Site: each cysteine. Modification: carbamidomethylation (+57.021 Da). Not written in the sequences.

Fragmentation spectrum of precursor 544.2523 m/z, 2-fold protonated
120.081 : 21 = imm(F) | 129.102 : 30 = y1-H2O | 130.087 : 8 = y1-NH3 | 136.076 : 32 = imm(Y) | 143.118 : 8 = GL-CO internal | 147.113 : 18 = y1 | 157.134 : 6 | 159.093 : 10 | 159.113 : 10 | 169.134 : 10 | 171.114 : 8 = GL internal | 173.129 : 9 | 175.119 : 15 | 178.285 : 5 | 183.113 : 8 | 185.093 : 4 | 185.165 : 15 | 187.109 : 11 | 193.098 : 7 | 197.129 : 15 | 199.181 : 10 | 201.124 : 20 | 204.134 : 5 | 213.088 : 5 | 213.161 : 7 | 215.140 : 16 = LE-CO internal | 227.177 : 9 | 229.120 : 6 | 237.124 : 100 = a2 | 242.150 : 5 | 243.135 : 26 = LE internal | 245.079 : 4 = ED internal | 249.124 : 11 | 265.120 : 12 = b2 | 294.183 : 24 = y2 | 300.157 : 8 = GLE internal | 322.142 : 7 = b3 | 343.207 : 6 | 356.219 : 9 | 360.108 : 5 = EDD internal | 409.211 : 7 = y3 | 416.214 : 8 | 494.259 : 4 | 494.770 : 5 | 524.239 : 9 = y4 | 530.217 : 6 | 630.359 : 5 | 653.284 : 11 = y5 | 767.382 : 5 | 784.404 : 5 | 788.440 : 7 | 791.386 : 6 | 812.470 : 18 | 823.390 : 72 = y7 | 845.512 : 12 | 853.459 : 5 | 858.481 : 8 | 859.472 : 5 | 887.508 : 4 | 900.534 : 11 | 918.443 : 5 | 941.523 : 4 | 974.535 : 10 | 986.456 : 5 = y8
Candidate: TYGLEDDFK
How sure: 99%
Mods: none; Elemental formula: C49H70N10O18; Mass error: +2.8 ppm; Bond coverage: 8 of 8; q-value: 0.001; Observed mass: 1086.490 Da

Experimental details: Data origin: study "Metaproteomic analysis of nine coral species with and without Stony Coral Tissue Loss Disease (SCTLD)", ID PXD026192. Sample conditions: organism: Diploria labyrinthiformis; material: coral nubbin (tissue with skeleton). Proteolytic enzyme: trypsin. The experiment used Orbitrap Fusion Lumos as its mass spectrometer.